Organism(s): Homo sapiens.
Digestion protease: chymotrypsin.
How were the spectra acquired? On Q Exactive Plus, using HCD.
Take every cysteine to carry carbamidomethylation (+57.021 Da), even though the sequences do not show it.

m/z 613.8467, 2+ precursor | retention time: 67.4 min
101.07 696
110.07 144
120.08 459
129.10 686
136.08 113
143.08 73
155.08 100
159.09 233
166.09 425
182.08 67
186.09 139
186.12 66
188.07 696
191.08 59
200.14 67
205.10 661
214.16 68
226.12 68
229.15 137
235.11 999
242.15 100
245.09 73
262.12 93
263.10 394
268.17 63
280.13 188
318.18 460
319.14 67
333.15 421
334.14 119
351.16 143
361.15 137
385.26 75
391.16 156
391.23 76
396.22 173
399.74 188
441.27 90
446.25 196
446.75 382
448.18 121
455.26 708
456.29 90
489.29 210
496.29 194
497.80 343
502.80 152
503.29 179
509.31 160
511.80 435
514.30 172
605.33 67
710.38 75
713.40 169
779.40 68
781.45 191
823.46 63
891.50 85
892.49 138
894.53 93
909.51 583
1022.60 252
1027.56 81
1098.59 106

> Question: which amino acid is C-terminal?
W, that is, tryptophan.

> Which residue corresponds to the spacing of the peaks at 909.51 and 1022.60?
The observed gap, 113.09, agrees with the residue mass of leucine or isoleucine (L/I), 113.08.

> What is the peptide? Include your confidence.
#1 KAGKEPGLQIW [near certain, 99%]

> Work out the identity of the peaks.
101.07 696 imm Q
110.07 144 none
120.08 459 none
129.10 686 none
136.08 113 none
143.08 73 none
155.08 100 none
159.09 233 imm W
166.09 425 none
182.08 67 none
186.09 139 none
186.12 66 none
188.07 696 none
191.08 59 none
200.14 67 b2
205.10 661 y1
214.16 68 none
226.12 68 none
229.15 137 none
235.11 999 none
242.15 100 none
245.09 73 none
262.12 93 none
263.10 394 none
268.17 63 PGL internal
280.13 188 none
318.18 460 y2
319.14 67 none
333.15 421 none
334.14 119 none
351.16 143 none
361.15 137 none
385.26 75 b4
391.16 156 none
391.23 76 b8++
396.22 173 PGLQ internal
399.74 188 none
441.27 90 none
446.25 196 b9-H2O++
446.75 382 b9-NH3++
448.18 121 none
455.26 708 b9++
456.29 90 none
489.29 210 none
496.29 194 b5-H2O
497.80 343 none
502.80 152 b10-H2O++
503.29 179 b10-NH3++
509.31 160 PGLQI internal
511.80 435 b10++
514.30 172 b5
605.33 67 p-NH3++
710.38 75 none
713.40 169 y6
779.40 68 none
781.45 191 b8
823.46 63 none
891.50 85 b9-H2O
892.49 138 b9-NH3
894.53 93 none
909.51 583 b9
1022.60 252 b10
1027.56 81 y9
1098.59 106 y10

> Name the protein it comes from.
Gelsolin (GSN, P06396), residues 61 to 71 (other genes whose proteins hold it: 1).

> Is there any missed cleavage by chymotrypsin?
1; cleavage was missed after L8.

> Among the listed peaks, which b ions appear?
b2, b4, b5, b8, b9 and b10.